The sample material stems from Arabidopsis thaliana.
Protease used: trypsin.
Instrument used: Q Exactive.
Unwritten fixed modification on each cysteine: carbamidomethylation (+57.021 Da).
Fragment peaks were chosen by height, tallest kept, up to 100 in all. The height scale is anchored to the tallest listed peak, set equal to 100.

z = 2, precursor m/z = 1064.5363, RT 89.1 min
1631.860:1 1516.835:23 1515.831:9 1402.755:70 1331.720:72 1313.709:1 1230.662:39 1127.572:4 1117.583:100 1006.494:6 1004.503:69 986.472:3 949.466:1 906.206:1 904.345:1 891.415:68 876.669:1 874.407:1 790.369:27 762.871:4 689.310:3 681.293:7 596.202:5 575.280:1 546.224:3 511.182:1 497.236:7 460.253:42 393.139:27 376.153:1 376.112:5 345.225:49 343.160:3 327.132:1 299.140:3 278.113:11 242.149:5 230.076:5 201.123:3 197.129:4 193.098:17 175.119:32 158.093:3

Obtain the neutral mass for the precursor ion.
Using (m/z − 1.00728) × 2, the mass is 2127.058 Da.

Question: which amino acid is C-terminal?
Arginine, i.e. R.

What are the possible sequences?
GYYNDLATLLLTTNDDAVR
Estimated probability: 0.99

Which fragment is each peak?
158.093 [y1-NH3] | 175.119 [y1] | 193.098 [a2] | 230.076 [ND internal] | 278.113 [YN internal] | 299.140 [YY-CO internal] | 327.132 [YY internal] | 343.160 [NDL internal] | 345.225 [y3] | 393.139 [YND internal] | 460.253 [y4] | 575.280 [y5] | 596.202 [b5-NH3] | 790.369 [y7] | 891.415 [y8] | 1004.503 [y9] | 1117.583 [y10] | 1230.662 [y11] | 1313.709 [y12-H2O] | 1331.720 [y12] | 1402.755 [y13] | 1515.831 [y14]

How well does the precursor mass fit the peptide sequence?
The mass error is +4.5 ppm, as the calculated m/z is 1064.5315.

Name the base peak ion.
The ion y10 gives the peak at m/z 1117.583; it corresponds to the last 10 residues (LLTTNDDAVR), charge 1+.